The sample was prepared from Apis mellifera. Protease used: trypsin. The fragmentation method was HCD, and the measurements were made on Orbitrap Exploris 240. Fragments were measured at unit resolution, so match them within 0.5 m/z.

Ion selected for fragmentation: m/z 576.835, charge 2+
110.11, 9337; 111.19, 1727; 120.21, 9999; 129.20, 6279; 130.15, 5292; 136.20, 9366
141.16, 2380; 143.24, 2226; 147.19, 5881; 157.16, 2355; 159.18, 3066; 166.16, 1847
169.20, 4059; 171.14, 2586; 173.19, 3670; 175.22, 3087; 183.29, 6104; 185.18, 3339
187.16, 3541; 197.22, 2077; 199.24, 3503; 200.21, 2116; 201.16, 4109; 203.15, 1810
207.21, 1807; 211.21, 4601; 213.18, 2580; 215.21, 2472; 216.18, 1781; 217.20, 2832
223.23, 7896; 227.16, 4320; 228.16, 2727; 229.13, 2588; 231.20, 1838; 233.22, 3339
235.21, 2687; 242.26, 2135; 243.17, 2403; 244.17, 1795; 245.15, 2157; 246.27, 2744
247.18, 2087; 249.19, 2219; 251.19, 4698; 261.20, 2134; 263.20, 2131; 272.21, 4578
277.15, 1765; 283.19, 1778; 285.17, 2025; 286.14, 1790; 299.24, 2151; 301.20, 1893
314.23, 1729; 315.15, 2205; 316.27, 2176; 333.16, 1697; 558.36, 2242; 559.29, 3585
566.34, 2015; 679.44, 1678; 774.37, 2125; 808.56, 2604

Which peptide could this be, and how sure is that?
HIDSLLEVVK
Estimated confidence: secure, 99%

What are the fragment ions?
147.19: y1, 246.27: y2, 251.19: b2, 566.34: b5, 679.44: b6, 808.56: b7, 129.20: y1-H2O, 233.22: b2-H2O, 223.23: a2